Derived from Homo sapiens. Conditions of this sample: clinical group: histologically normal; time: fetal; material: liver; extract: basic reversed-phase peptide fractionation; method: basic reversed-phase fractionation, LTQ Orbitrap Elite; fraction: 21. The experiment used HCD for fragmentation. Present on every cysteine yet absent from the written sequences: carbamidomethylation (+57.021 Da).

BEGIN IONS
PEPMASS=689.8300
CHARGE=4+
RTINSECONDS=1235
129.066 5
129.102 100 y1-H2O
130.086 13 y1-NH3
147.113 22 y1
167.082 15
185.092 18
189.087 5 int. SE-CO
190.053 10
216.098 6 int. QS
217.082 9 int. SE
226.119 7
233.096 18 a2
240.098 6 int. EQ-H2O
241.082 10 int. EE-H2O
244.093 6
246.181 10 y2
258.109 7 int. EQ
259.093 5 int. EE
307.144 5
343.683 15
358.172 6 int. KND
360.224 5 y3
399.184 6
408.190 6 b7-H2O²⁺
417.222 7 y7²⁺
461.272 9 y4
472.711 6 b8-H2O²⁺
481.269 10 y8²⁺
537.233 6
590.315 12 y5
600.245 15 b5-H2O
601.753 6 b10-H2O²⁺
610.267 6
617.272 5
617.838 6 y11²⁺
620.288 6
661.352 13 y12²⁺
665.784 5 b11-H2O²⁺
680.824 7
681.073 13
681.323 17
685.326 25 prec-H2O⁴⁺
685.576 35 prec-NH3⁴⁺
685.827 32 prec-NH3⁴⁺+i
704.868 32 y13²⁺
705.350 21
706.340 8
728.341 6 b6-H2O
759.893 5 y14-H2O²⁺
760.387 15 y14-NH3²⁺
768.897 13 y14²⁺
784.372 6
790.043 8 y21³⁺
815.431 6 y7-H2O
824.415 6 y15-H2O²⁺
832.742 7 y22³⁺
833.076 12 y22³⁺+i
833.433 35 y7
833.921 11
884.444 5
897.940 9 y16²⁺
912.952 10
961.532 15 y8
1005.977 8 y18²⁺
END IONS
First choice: EMKNDKSEEEQSSSSVKKDETNVK (confidence 99%)
Mods: none | Share of listed intensity explained: 74% | Neutral mass: 2755.291 Da